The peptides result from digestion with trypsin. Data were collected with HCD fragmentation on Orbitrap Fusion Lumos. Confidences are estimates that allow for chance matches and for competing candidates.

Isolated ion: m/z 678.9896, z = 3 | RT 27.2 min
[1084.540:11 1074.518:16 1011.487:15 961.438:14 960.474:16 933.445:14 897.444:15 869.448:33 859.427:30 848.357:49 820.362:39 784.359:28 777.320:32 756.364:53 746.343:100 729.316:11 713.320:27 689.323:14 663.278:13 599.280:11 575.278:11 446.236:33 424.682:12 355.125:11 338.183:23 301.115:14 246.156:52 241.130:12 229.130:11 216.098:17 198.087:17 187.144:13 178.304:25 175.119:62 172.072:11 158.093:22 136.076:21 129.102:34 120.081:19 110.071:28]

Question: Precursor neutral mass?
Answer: 2033.947 Da, obtained as 3 × (m/z − 1.00728).

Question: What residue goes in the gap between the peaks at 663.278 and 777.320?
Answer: Subtraction gives 114.042, which matches the residue mass of asparagine (N) (114.043).

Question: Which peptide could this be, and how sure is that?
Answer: TREM(ox)ENALNTLGNEAEAR
Confidence: secure, 99%

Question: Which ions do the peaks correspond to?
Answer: 158.093 is y1-NH3; 172.072 is int(GN); 175.119 is y1; 198.087 is int(NT-H2O); 216.098 is int(NT); 229.130 is y2-NH3; 241.130 is b2-NH3; 246.156 is y2; 301.115 is int(GNE); 424.682 is b7++; 446.236 is y4; 575.278 is y5; 599.280 is b5-CH4SO; 663.278 is b5; 689.323 is y6; 713.320 is b6-CH4SO; 729.316 is y7-NH3; 746.343 is y7; 777.320 is b6; 784.359 is b7-CH4SO; 820.362 is a7; 848.357 is b7; 859.427 is y8; 897.444 is b8-CH4SO; 933.445 is a8; 960.474 is y9; 961.438 is b8; 1011.487 is b9-CH4SO; 1074.518 is y10

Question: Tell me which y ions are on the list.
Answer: y1, y2, y4, y5, y6, y7, y8, y9 and y10.

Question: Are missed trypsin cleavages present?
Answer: It contains 1, located after R2.